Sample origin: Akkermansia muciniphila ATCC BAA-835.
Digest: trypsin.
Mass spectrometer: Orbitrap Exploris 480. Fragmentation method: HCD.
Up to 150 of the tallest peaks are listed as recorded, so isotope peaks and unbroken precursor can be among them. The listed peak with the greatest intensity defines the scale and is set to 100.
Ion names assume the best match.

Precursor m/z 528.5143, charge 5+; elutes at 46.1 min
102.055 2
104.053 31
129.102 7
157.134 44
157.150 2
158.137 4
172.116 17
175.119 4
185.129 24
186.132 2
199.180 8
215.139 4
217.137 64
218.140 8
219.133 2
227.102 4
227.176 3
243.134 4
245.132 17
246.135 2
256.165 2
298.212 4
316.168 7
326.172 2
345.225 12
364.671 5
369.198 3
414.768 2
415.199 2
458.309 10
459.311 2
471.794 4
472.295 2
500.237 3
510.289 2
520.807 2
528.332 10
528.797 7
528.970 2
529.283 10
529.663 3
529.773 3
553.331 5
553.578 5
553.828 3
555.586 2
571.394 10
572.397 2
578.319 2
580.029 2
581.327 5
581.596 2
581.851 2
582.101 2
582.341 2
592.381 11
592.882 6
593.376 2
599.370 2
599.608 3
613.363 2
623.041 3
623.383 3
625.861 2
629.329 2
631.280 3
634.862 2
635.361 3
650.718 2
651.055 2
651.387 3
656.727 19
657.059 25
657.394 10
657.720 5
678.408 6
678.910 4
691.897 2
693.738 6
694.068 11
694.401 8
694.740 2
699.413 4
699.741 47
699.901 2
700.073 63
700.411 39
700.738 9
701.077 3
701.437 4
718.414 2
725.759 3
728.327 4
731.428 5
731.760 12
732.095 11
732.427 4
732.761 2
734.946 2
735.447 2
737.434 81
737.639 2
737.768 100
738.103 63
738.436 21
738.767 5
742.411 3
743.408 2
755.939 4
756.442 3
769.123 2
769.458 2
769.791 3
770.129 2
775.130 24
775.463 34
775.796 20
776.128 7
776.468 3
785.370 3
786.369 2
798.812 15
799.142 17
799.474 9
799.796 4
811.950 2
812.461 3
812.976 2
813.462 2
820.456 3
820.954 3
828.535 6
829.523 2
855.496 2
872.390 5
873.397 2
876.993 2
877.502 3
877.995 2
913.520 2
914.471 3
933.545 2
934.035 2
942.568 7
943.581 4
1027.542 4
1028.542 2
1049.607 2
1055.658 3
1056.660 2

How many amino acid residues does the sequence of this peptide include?
23 residues in total.

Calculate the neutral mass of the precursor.
The value is 2637.535 Da, the product of (m/z − 1.00728) and 5.

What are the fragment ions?
175.119: y1 | 345.225: y3 | 458.309: y4 | 571.394: y5 | 828.535: y7 | 414.768: y7^2 | 942.568: y8 | 471.794: y8^2 | 1055.658: y9 | 592.381: y10^2 | 678.408: y12^2 | 734.946: y13^2 | 580.029: y15^3 | 623.041: y16^3 | 656.727: y17^3 | 699.741: y18^3 | 737.434: y19^3 | 775.130: y20^3 | 798.812: y21^3 | 245.132: b2 | 316.168: b3 | 217.137: a2 | 157.134: int LA-CO | 185.129: int LA | 199.180: int LL-CO | 215.139: int LE-CO | 227.176: int LL | 243.134: int LE | 298.212: int LAL | 102.055: imm(E) | 104.053: imm(M) | 158.137: int LA-CO iso1 | 186.132: int LA iso1 | 218.140: a2 iso1 | 246.135: b2 iso1 | 459.311: y4 iso1 | 472.295: y8^2 iso1 | 572.397: y5 iso1 | 592.882: y10^2 iso1 | 657.059: y17^3 iso1 | 657.394: y17^3 iso2 | 678.910: y12^2 iso1 | 700.073: y18^3 iso1 | 700.411: y18^3 iso2 | 735.447: y13^2 iso1 | 737.768: y19^3 iso1 | 738.103: y19^3 iso2 | 738.436: y19^3 iso3 | 775.463: y20^3 iso1 | 775.796: y20^3 iso2 | 776.128: y20^3 iso3 | 799.142: y21^3 iso1 | 799.474: y21^3 iso2 | 1056.660: y9 iso1

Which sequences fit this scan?
MLALLETERILGDKLNKELIGLR (99%)

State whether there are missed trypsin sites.
Yes: after R9, K14 and K17 (3 in all).

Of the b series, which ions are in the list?
b2 and b3.

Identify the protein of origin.
Capsular exopolysaccharide family (Amuc_1413, B2UKW3), residues 310 to 332.